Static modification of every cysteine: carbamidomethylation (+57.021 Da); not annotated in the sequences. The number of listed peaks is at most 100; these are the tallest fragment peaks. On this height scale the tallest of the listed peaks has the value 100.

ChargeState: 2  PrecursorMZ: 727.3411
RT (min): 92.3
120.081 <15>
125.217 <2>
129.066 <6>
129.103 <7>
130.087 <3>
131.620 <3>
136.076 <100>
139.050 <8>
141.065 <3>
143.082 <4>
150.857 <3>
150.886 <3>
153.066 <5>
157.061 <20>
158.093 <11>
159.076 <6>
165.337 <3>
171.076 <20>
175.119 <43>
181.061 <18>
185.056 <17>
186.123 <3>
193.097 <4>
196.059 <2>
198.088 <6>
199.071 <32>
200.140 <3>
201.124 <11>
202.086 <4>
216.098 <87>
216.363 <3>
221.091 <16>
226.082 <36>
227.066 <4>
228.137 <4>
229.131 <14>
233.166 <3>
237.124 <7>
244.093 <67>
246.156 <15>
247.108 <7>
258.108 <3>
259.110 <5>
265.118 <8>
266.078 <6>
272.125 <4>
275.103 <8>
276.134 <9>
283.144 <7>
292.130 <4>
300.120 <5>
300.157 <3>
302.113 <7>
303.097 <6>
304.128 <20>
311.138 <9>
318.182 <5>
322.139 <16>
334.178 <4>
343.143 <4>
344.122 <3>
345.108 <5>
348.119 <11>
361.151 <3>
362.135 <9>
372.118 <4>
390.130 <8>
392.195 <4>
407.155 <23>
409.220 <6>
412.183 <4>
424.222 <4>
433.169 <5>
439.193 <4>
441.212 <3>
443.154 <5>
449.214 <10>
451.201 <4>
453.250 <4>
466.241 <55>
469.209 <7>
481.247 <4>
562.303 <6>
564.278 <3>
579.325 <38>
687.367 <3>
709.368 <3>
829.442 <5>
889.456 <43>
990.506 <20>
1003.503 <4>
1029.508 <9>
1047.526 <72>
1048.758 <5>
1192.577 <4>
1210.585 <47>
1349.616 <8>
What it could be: {"NEYGTYFIGYAR": 0.99}
Mods: none
Formula: C68H92N16O20
Theoretical neutral mass: 1452.6674 Da
Mass error: +0.2 ppm
Cleavages seen: 9 of 11
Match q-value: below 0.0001
Organism: Proteus mirabilis
Observed mass: 1452.668 Da
Order taken from the database: N1-E2, Y6-F7
Labelled peaks:
mz,ion
175.12,y(1)
246.16,y(2)
409.22,y(3)
466.24,y(4)
579.33,y(5)
889.46,y(7)
990.51,y(8)
1047.53,y(9)
1210.59,y(10)
244.09,b(2)
407.16,b(3)
158.09,y(1)-NH3
229.13,y(2)-NH3
392.20,y(3)-NH3
449.21,y(4)-NH3
562.30,y(5)-NH3
709.37,y(6)-NH3
1029.51,y(9)-H2O
1192.58,y(10)-H2O
226.08,b(2)-H2O
227.07,b(2)-NH3
390.13,b(3)-NH3
216.10,a(2)
141.07,int. GT-H2O
159.08,int. GT
193.10,int. YG-CO
221.09,int. YG
237.12,int. TY-CO
247.11,int. TY-H2O
265.12,int. TY
283.14,int. YF-CO
292.13,int. GYA
304.13,int. YGT-H2O
311.14,int. YF
318.18,int. FIG
322.14,int. YGT
334.18,int. IGY
412.18,int. TYF
424.22,int. YFI
469.21,int. GTYF
481.25,int. YFIG
120.08,Imm-F
136.08,Imm-Y

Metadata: The study covers Candida albicans and Proteus mirabilis HI4320. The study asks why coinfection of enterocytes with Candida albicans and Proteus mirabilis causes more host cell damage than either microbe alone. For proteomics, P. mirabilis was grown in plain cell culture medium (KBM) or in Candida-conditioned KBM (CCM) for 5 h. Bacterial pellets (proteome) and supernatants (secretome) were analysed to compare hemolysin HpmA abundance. Sample details: strain: HI4320; medium: KBM cell culture medium; treatment: none (unconditioned medium); time: 5 h. Cleavage enzyme: trypsin. The instrument was Q Exactive HF.